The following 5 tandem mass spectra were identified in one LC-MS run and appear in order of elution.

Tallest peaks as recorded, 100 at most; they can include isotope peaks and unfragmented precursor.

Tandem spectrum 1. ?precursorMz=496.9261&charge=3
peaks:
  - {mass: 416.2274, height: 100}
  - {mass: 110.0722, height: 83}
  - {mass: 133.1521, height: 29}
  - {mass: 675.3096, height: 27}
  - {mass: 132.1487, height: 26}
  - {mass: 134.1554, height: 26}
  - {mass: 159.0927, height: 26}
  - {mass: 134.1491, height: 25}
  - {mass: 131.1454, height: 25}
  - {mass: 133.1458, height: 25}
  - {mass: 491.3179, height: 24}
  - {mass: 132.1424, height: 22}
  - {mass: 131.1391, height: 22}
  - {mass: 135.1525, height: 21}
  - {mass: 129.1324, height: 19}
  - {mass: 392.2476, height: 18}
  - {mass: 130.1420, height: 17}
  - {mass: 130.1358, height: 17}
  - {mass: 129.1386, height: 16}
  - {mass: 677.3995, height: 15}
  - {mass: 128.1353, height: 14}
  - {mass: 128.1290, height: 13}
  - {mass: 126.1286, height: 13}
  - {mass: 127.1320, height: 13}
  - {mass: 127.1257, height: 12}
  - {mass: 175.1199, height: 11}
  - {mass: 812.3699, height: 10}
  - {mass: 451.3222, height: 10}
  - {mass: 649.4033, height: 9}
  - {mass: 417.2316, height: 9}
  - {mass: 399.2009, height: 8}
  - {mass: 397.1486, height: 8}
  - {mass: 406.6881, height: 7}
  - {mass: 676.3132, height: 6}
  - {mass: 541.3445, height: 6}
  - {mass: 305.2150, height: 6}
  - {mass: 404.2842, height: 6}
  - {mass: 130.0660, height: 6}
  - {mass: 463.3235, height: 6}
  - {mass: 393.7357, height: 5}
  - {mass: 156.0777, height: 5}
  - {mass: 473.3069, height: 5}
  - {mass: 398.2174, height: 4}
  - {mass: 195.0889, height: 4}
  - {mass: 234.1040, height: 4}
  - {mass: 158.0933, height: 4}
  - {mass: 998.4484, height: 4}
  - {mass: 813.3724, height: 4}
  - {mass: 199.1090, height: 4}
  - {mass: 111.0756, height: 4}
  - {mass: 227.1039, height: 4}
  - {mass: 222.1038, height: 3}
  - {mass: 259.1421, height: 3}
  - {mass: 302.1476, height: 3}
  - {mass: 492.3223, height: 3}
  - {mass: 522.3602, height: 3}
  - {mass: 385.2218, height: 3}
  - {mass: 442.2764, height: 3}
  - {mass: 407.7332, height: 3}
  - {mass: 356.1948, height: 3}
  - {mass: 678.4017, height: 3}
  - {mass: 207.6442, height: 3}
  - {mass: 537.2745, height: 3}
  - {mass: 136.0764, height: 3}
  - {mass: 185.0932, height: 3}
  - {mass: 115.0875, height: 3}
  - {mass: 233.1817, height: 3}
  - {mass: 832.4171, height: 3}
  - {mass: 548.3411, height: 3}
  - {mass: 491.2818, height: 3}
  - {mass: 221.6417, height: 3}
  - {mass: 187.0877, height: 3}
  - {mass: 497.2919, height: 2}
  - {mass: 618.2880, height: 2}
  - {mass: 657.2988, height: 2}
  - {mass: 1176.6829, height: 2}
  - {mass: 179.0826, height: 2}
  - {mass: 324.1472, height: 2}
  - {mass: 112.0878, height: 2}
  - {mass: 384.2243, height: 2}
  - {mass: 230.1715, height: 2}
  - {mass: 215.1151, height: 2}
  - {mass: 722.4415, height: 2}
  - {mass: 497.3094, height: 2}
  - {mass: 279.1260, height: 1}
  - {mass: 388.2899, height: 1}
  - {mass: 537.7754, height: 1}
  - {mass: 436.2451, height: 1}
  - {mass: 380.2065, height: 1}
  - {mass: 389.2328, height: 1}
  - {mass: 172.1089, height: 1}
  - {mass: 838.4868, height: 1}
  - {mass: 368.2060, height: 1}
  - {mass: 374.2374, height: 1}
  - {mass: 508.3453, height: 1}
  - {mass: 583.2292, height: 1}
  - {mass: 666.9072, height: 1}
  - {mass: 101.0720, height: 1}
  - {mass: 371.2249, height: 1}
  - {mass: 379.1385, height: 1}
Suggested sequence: [TMTpro]-SVWHGSDPSGR
Match probability: 0.99
Explained peaks:
imm H	110.07
imm H isotope	111.08
imm R-17	112.09
reporter	126.13
reporter	127.13
reporter	127.13
reporter	128.13
reporter	128.14
reporter	129.13
reporter	129.14
reporter	130.14
reporter	130.14
reporter	131.14
reporter	131.15
reporter	132.14
reporter	132.15
reporter	133.15
reporter	133.15
reporter	134.15
reporter	134.16
reporter	135.15
y(1)-17	158.09
imm W	159.09
y(1)	175.12
PS internal	185.09
HG internal	195.09
y(2)-17	215.12
y(3)-17	302.15
whole tag	305.22
WH internal	324.15
b(1)	392.25
HGSD internal	397.15
y(4)-18	398.22
y(4)-17	399.20
y(8)^2	406.69
b(4)^2	407.73
y(4)	416.23
y(4) isotope	417.23
b(5)^2	436.25
a(2)	463.32
b(2)-18	473.31
b(2)	491.32
b(2) isotope	492.32
b(7)^2	537.27
b(7)^2 isotope	537.78
y(6)	618.29
a(3)	649.40
y(7)-18	657.30
y(7)	675.31
y(7) isotope	676.31
b(3)	677.40
b(3) isotope	678.40
y(8)	812.37
y(8) isotope	813.37
y(9)	998.45

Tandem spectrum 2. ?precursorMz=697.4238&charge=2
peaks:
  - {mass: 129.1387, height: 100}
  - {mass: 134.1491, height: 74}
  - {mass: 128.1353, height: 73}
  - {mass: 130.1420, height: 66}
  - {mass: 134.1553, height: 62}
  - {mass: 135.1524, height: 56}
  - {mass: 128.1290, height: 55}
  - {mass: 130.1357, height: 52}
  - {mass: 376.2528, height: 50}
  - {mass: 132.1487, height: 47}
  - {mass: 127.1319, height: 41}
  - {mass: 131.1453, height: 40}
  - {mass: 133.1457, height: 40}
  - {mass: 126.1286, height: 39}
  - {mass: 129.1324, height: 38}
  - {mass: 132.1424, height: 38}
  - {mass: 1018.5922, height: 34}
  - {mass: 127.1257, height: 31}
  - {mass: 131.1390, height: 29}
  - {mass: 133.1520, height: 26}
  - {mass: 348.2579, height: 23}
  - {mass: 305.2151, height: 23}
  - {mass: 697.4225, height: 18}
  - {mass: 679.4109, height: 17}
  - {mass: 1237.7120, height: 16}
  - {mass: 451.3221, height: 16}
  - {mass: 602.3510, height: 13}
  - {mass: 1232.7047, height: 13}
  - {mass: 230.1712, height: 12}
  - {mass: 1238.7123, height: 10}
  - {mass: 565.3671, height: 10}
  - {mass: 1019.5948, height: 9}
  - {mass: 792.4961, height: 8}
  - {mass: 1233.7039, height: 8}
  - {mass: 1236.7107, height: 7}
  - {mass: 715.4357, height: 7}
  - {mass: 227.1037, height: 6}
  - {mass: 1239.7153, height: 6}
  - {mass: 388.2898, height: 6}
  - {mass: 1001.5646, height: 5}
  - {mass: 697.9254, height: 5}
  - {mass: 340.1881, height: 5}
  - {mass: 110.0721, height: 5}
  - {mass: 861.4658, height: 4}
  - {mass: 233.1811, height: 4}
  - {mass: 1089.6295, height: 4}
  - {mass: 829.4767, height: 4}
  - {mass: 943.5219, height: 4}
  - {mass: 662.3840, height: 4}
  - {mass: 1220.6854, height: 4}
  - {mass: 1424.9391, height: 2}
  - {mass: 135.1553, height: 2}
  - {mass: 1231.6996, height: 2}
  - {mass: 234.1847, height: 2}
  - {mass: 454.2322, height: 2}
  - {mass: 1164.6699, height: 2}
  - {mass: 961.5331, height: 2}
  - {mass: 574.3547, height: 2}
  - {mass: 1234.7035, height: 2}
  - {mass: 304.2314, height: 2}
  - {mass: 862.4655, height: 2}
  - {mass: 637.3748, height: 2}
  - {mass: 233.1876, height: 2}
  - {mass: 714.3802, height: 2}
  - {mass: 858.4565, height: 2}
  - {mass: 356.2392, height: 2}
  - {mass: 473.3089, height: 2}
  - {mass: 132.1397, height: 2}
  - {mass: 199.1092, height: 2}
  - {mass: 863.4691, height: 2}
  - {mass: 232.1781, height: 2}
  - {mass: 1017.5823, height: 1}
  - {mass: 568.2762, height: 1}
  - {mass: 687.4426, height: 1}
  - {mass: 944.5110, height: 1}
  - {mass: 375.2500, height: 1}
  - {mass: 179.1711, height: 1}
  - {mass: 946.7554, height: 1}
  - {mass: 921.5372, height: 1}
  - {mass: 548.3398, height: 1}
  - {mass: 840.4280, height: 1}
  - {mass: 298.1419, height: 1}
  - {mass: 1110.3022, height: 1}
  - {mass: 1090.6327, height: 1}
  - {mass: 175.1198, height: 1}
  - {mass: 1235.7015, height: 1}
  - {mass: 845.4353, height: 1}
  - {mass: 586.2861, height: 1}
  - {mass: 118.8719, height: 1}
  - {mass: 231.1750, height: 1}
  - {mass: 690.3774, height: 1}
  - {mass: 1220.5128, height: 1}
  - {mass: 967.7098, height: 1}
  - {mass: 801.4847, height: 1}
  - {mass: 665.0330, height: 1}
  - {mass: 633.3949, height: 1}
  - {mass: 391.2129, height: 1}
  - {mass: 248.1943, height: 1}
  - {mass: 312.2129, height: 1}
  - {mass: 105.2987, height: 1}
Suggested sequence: [TMTpro]-APELNNK[TMTpro]
Match probability: 0.99
Explained peaks:
reporter	126.13
reporter	127.13
reporter	127.13
reporter	128.13
reporter	128.14
reporter	129.13
reporter	129.14
reporter	130.14
reporter	130.14
reporter	131.14
reporter	131.15
reporter	132.14
reporter	132.14
reporter	132.15
reporter	133.15
reporter	133.15
reporter	134.15
reporter	134.16
reporter	135.15
reporter	135.16
PE-28 internal	199.11
PE internal	227.10
whole tag	305.22
PEL internal	340.19
a(1)	348.26
b(1)	376.25
y(1)	451.32
PELN internal	454.23
b(2)	473.31
y(2)-17	548.34
y(2)	565.37
PELNN internal	568.28
a(3)	574.35
b(3)	602.35
y(3)-17	662.38
y(3)	679.41
a(4)	687.44
precursor^2	697.42
precursor^2 isotope	697.93
b(4)	715.44
y(4)	792.50
a(5)	801.48
b(5)	829.48
y(5)	921.54
b(6)	943.52
y(6)-17	1001.56
y(6)	1018.59
y(6) isotope	1019.59

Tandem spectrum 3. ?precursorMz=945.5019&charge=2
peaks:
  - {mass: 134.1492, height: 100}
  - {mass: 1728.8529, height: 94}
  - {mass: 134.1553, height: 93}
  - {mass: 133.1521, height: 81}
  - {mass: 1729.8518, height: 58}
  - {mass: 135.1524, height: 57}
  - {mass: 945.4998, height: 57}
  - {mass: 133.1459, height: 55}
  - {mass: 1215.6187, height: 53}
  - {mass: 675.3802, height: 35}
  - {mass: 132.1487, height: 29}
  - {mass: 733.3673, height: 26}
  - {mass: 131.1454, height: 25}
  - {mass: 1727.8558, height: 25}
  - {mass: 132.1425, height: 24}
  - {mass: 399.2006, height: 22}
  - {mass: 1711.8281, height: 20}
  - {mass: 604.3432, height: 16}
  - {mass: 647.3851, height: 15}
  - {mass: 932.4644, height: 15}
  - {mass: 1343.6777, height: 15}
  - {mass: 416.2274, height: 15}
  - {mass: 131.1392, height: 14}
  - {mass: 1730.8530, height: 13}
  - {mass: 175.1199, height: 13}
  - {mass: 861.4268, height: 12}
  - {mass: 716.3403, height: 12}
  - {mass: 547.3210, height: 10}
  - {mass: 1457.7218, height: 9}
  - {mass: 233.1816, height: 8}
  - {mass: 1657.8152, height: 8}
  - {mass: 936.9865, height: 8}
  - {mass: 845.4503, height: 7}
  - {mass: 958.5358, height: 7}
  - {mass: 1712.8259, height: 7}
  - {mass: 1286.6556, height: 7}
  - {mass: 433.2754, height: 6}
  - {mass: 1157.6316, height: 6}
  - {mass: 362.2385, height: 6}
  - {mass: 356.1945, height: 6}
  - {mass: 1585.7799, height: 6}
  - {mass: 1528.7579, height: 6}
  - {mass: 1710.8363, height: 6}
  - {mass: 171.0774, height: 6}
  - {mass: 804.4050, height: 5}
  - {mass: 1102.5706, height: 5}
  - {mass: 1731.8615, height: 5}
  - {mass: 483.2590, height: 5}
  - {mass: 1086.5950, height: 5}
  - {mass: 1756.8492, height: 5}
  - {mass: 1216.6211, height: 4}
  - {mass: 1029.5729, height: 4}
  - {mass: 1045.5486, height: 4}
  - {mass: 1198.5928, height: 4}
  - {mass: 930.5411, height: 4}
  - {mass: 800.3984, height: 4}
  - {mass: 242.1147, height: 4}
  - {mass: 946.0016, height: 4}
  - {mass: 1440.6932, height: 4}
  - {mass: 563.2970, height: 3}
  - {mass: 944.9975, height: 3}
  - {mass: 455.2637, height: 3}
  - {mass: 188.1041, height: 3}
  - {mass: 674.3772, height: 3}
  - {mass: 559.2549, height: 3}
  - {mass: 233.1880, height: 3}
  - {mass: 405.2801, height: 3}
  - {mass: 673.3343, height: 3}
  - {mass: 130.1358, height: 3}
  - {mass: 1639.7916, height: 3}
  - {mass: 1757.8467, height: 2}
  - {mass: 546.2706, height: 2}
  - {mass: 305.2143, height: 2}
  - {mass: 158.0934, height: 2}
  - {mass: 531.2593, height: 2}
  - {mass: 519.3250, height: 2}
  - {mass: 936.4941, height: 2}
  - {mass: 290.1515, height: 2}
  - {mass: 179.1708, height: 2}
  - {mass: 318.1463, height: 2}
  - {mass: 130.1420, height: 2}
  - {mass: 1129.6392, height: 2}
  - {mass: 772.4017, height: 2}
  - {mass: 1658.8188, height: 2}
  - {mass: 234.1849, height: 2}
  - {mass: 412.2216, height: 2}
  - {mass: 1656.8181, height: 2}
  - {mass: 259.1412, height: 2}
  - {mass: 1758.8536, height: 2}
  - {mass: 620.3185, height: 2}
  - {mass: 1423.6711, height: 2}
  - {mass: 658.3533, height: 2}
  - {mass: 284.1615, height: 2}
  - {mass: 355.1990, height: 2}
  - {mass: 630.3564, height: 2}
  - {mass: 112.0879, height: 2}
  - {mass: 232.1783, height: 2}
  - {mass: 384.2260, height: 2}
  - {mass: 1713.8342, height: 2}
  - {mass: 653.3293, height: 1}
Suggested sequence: [TMTpro]-GAGGTFVFRGQFEGR
Match probability: 0.90
Explained peaks:
imm R-17	112.09
reporter	130.14
reporter	130.14
reporter	131.14
reporter	131.15
reporter	132.14
reporter	132.15
reporter	133.15
reporter	133.15
reporter	134.15
reporter	134.16
reporter	135.15
y(1)-17	158.09
y(1)	175.12
whole tag	305.21
b(1)	362.24
a(2)	405.28
b(2)	433.28
a(4)	519.33
b(4)	547.32
b(5)-18	630.36
precursor-18^2	936.49
precursor-17^2	936.99
precursor^2	945.50
precursor^2 isotope	946.00
y(11)	1343.68
y(13)-17	1440.69
y(13)	1457.72
y(14)	1528.76

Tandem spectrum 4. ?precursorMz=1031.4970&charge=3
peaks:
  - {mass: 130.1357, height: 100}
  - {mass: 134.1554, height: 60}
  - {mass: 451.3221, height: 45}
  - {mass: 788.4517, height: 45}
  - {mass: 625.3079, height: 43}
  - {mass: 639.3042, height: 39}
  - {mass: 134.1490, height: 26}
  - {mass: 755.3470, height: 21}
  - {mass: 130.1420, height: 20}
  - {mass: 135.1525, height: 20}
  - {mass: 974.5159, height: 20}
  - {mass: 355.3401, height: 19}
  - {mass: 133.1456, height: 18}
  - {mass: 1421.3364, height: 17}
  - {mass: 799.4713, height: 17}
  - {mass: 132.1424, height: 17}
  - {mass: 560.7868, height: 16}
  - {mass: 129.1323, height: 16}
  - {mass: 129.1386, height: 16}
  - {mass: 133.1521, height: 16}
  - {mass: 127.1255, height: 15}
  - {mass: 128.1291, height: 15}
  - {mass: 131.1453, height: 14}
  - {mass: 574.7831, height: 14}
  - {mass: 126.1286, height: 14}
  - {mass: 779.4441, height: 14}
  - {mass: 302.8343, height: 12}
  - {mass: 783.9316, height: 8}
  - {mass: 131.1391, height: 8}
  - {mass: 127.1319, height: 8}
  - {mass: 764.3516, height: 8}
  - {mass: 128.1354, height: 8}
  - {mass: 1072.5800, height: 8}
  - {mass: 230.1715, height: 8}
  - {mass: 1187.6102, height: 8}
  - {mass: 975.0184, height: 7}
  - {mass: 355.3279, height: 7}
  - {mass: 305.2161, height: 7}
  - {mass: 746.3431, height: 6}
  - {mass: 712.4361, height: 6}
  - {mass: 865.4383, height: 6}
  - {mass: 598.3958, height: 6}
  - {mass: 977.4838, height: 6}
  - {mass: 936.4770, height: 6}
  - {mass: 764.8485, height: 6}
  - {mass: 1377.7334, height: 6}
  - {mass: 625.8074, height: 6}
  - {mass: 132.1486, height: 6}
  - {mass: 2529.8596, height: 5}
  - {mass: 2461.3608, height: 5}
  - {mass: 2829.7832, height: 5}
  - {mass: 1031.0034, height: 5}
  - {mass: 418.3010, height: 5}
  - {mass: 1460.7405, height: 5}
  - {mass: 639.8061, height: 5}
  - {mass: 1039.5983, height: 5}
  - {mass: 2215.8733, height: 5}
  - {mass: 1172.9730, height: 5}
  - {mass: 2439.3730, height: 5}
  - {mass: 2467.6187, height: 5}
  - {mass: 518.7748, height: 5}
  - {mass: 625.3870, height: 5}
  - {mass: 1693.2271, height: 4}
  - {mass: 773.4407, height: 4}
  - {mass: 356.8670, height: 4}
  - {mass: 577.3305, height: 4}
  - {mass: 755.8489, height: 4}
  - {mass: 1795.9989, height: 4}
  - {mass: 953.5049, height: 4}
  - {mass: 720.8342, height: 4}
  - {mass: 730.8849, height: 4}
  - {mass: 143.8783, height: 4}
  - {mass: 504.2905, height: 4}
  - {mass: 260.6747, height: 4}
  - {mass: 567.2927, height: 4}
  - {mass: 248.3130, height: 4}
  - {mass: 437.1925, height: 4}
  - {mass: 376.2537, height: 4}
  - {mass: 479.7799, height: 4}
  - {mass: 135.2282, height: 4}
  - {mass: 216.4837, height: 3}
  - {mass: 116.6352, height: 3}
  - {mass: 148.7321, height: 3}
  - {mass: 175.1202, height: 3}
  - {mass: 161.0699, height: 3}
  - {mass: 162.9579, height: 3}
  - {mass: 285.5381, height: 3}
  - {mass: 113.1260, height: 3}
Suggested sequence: [TMTpro]-AGGSGSGSAM[Oxidation]EEYSVSENSWSNFK[TMTpro]
Match probability: 0.90
Explained peaks:
reporter	126.13
reporter	127.13
reporter	127.13
reporter	128.13
reporter	128.14
reporter	129.13
reporter	129.14
reporter	130.14
reporter	130.14
reporter	131.14
reporter	131.15
reporter	132.14
reporter	132.15
reporter	133.15
reporter	133.15
reporter	134.15
reporter	134.16
reporter	135.15
whole tag	305.22
b(1)	376.25
y(1)	451.32
b(4)	577.33
y(2)	598.40
y(3)	712.44
y(4)	799.47
b(8)	865.44
b(9)	936.48
y(6)	1072.58

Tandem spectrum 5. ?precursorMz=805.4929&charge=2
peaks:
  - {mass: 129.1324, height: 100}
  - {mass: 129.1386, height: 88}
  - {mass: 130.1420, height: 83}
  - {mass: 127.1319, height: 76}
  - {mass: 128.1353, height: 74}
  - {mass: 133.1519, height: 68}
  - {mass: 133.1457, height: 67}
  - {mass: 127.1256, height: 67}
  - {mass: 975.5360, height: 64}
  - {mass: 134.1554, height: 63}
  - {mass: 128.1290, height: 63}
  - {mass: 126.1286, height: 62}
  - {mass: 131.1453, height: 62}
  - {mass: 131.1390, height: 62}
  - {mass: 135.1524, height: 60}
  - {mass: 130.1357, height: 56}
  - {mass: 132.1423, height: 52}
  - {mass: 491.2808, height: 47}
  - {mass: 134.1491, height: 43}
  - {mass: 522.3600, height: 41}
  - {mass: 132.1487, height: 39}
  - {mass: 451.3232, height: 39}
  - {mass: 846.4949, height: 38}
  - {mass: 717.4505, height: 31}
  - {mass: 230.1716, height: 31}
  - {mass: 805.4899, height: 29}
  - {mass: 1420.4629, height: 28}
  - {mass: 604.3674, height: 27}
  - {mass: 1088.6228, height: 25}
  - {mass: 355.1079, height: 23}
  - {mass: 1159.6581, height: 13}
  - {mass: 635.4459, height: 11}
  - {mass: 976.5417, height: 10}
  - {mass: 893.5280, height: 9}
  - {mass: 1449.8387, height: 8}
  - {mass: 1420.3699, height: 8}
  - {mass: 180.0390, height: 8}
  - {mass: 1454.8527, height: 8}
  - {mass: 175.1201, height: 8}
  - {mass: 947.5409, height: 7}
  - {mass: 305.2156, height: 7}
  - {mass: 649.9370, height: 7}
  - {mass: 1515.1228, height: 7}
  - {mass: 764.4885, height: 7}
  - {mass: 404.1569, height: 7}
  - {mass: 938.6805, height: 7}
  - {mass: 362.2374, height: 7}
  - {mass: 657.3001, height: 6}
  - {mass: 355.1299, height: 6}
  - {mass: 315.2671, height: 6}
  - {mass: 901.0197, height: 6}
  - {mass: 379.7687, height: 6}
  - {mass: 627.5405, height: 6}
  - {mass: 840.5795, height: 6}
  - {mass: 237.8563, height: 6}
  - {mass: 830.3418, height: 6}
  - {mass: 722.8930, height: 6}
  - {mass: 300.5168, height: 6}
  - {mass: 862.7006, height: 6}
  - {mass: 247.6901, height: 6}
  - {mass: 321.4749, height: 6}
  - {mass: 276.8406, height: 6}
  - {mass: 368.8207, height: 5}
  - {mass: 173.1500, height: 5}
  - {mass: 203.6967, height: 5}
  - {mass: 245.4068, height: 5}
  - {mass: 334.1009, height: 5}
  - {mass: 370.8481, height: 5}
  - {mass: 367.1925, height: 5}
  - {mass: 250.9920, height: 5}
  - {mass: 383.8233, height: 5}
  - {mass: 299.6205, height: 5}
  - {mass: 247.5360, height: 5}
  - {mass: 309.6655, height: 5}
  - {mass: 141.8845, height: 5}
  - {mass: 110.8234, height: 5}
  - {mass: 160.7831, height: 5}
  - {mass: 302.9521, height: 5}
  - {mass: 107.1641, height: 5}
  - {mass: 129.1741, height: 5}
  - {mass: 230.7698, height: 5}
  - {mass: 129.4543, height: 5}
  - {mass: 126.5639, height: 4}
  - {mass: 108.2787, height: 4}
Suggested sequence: [TMTpro]-GEILEEIAK[TMTpro]
Match probability: 0.99
Explained peaks:
reporter	126.13
reporter	127.13
reporter	127.13
reporter	128.13
reporter	128.14
reporter	129.13
reporter	129.14
reporter	130.14
reporter	130.14
reporter	131.14
reporter	131.15
reporter	132.14
reporter	132.15
reporter	133.15
reporter	133.15
reporter	134.15
reporter	134.16
reporter	135.15
whole tag	305.22
b(1)	362.24
y(1)	451.32
b(2)	491.28
y(2)	522.36
b(3)	604.37
y(3)	635.45
b(4)	717.45
y(4)	764.49
precursor^2	805.49
b(5)	846.49
y(5)	893.53
a(6)	947.54
b(6)	975.54
b(6) isotope	976.54
b(7)	1088.62
b(8)	1159.66

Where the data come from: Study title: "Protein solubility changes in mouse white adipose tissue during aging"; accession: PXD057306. Sample: Mus musculus. The study examines how protein solubility (the insoluble proteome) changes in mouse white adipose tissue with aging. Soluble and insoluble tissue fractions were labeled with 18-plex TMT, pooled into one mix, and analyzed as a series of basic pH reverse phase fractions. Digested with trypsin. Which instrument and fragmentation? Q Exactive HF and HCD.